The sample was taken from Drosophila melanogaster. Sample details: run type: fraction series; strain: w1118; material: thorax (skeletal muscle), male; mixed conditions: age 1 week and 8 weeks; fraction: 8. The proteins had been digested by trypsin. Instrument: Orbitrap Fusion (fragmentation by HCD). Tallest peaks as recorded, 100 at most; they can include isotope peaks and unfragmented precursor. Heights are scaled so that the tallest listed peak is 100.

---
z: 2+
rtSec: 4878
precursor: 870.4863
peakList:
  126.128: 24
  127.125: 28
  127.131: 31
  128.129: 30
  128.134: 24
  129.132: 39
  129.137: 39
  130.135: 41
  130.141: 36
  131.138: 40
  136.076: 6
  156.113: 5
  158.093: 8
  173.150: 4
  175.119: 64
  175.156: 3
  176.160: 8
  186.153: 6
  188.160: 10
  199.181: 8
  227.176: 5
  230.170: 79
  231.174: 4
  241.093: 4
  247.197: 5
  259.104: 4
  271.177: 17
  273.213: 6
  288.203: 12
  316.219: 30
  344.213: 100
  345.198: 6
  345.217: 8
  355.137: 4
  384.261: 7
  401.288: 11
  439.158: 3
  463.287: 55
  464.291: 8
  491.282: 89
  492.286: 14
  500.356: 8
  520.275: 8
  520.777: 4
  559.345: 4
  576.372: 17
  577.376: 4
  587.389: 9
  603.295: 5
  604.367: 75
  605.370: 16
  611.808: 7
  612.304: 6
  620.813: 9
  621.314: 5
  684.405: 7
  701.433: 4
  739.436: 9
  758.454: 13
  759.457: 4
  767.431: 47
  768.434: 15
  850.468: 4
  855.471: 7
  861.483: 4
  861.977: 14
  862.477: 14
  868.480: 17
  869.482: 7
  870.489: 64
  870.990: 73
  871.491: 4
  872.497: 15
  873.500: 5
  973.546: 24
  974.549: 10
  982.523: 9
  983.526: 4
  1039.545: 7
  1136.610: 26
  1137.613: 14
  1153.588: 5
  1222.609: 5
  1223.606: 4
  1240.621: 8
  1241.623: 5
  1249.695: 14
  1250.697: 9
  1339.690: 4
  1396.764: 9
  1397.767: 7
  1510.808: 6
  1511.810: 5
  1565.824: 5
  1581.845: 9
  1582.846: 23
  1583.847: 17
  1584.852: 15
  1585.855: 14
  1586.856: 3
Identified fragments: {"175.119": "y1", "288.203": "y2", "401.288": "y3", "500.356": "y4", "587.389": "y5", "701.433": "y6", "758.454": "y7", "872.497": "y8", "973.546": "y9", "1136.610": "y10", "1249.695": "y11", "1396.764": "y12", "344.213": "b1", "491.282": "b2", "604.367": "b3", "767.431": "b4", "868.480": "b5", "982.523": "b6", "1039.545": "b7", "1153.588": "b8", "1240.621": "b9", "1339.690": "b10", "158.093": "y1-NH3", "271.177": "y2-NH3", "384.261": "y3-NH3", "684.405": "y6-NH3", "855.471": "y8-NH3", "850.468": "b5-H2O", "1222.609": "b9-H2O", "316.219": "a1", "463.287": "a2", "576.372": "a3", "739.436": "a4", "861.483": "precursor-H2O++", "861.977": "precursor-NH3++", "870.489": "precursor++", "199.181": "internal II-CO", "227.176": "internal II", "241.093": "internal GNS-H2O", "259.104": "internal GNS", "136.076": "imm Y", "230.170": "cleaved tag", "126.128": "reporter ion", "127.125": "reporter ion", "127.131": "reporter ion", "128.129": "reporter ion", "128.134": "reporter ion", "129.132": "reporter ion", "129.137": "reporter ion", "130.135": "reporter ion", "130.141": "reporter ion", "131.138": "reporter ion", "231.174": "cleaved tag 13C", "345.217": "b1 13C", "464.291": "a2 13C", "492.286": "b2 13C", "577.376": "a3 13C", "605.370": "b3 13C", "759.457": "y7 13C", "768.434": "b4 13C", "862.477": "precursor-NH3++ 13C", "869.482": "b5 13C", "870.990": "precursor++ 13C", "871.491": "precursor++ 13C2", "873.500": "y8 13C", "974.549": "y9 13C", "983.526": "b6 13C", "1137.613": "y10 13C", "1223.606": "b9-H2O 13C", "1241.623": "b9 13C", "1250.697": "y11 13C", "1397.767": "y12 13C"}
ID: [+229.1629]-NFLYTNGNSVIIR (0.99)
Modified residues: a TMT 6/10/11-plex tag on the N-terminus; Elemental formula: C76[13C]4H127N20[15N]O22; Precursor mass error: +0.7 ppm; Explained intensity: 88%